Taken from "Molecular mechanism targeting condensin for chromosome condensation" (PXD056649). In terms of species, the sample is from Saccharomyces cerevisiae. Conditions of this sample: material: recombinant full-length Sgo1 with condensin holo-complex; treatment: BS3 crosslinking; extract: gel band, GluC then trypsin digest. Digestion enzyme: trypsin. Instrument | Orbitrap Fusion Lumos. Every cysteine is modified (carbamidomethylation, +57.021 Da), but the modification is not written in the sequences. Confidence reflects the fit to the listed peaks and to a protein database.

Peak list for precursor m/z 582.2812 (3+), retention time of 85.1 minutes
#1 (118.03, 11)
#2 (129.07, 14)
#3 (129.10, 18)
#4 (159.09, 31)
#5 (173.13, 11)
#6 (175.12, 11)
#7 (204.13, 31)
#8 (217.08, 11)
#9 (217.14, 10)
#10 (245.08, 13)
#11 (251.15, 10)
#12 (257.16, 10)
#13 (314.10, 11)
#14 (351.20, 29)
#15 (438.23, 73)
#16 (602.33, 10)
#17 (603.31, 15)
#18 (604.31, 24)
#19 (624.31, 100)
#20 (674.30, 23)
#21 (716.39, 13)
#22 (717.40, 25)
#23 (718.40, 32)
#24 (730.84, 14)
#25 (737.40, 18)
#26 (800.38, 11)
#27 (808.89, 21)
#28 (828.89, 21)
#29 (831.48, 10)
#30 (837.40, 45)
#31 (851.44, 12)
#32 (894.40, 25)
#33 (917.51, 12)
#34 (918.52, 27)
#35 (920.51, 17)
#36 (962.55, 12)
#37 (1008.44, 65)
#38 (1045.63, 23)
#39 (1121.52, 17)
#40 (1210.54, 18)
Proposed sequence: AGGVLHDDENLWSFGK
ID confidence: almost certain
Mods: none; Chemical formula: C78H113N21O25; Monoisotopic mass: 1743.8216 Da; Mass error: +0.1 ppm; Matched intensity: 69%; Taxon: Saccharomyces cerevisiae; Neutral mass: 1743.822 Da
Peak labels:
m/z 624.31: y5
m/z 438.23: y4
m/z 1008.44: b10
m/z 837.40: y15++
m/z 159.09: imm. W
m/z 204.13: y2
m/z 351.20: y3
m/z 894.40: b9
m/z 674.30: y11++
m/z 828.89: y15-NH3++
m/z 808.89: y14++
m/z 129.10: y1-H2O
m/z 1210.54: y10
m/z 737.40: y6
m/z 1121.52: b11
m/z 730.84: y12++
m/z 129.07: b2
m/z 245.08: internal DE
m/z 851.44: y7
m/z 217.08: internal DE-CO
m/z 800.38: y14-NH3++
m/z 251.15: internal LH